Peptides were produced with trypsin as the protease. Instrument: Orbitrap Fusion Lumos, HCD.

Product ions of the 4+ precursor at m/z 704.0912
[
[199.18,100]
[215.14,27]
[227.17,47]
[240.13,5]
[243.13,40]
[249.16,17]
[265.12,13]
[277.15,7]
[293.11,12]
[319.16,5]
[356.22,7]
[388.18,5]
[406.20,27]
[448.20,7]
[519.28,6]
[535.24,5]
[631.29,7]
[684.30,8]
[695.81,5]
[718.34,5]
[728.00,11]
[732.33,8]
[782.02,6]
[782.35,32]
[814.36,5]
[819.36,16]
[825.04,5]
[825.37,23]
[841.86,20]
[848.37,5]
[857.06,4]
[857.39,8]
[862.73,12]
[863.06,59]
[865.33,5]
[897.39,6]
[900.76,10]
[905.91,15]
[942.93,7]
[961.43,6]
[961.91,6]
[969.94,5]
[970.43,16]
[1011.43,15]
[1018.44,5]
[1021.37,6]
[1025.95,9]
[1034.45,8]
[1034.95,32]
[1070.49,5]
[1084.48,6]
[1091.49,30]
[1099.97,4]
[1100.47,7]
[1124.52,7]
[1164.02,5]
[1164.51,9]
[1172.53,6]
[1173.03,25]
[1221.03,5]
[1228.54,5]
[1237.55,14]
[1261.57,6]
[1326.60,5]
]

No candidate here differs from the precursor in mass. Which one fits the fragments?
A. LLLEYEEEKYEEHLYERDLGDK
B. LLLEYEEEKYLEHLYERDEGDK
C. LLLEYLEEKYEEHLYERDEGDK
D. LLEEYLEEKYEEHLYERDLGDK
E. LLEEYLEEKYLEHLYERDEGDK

C (LLLEYLEEKYEEHLYERDEGDK). How many b and y ions does each candidate match? 10 for A, 17 for B, 21 for C, 5 for D and 12 for E.

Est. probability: 0.99
Ions assigned: 199.18 (a(2)), 863.06 (y(20)^3), 227.17 (b(2)), 243.13 (LE internal), 782.35 (y(18)^3), 1034.95 (y(16)^2), 1091.49 (y(17)^2), 406.20 (LEY internal), 215.14 (LE-CO internal), 1173.03 (y(18)^2), 825.37 (y(19)^3), 841.86 (y(13)^2), 249.16 (YL-CO internal), 970.43 (y(15)^2), 905.91 (y(14)^2), 1011.43 (y(8)), 1237.55 (y(19)^2), 265.12 (EY-CO internal), 293.11 (EY internal), 728.00 (y(17)^3), 900.76 (y(21)^3), 1164.51 (y(18)-NH3^2), 1025.95 (y(16)-H2O^2), 277.15 (YL internal), 631.29 (y(10)^2), 1124.52 (y(9)), 448.20 (y(4)), 356.22 (LLE internal), 961.91 (y(15)-NH3^2), 1261.57 (y(10)), 519.28 (LLEY internal), 897.39 (y(14)-NH3^2), 961.43 (y(15)-H2O^2), 695.81 (y(11)^2), 1164.02 (y(18)-H2O^2), 388.18 (LEY-H2O internal), 535.24 (EYLE internal), 848.37 (y(7)), 319.16 (y(3)), 1228.54 (y(19)-H2O^2)